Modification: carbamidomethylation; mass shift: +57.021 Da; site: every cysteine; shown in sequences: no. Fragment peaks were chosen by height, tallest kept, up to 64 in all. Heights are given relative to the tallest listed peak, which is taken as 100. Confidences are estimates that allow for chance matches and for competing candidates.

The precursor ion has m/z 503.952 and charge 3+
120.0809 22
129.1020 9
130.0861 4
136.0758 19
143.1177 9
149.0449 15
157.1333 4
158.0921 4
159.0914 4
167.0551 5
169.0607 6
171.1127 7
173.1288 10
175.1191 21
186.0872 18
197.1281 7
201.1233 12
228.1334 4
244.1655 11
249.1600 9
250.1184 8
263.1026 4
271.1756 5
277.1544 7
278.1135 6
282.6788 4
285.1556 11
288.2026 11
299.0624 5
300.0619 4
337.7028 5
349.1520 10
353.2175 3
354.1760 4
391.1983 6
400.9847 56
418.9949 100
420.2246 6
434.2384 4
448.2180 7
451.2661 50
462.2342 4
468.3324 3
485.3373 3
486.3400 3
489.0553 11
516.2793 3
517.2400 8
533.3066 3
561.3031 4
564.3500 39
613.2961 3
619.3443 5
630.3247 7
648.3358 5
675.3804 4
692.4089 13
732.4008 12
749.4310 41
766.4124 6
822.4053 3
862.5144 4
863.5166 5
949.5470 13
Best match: VANYLSIGQIYLR, probability 0.99
Monoisotopic mass: 1508.8351 Da
Cleavages seen: 11 of 12
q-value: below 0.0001
Observed mass: 1508.834 Da
Fragment matches:
- 451.27: y3
- 749.43: y6
- 564.35: y4
- 175.12: y1
- 136.08: Imm-Y
- 186.09: AN internal
- 692.41: y5
- 949.55: y8
- 201.12: LS internal
- 732.40: y6-17
- 288.20: y2
- 285.16: b3
- 173.13: LS-28 internal
- 349.15: ANY internal
- 249.16: YL-28 internal
- 143.12: a2
- 250.12: NY-28 internal
- 448.22: b4
- 277.15: YL internal
- 630.32: b6-18
- 171.11: b2
- 391.20: NYL internal
- 420.22: a4
- 278.11: NY internal
- 648.34: b6
- 271.18: y2-17
- 434.24: y3-17
- 675.38: y5-17
- 561.30: b5
- 462.23: ANYL internal
- 862.51: y7
- 158.09: y1-17
- 282.68: y4^2
- 533.31: a5

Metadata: Proteolysis: trypsin. The mass spectrometer used was Orbitrap Fusion, with HCD as the fragmentation method.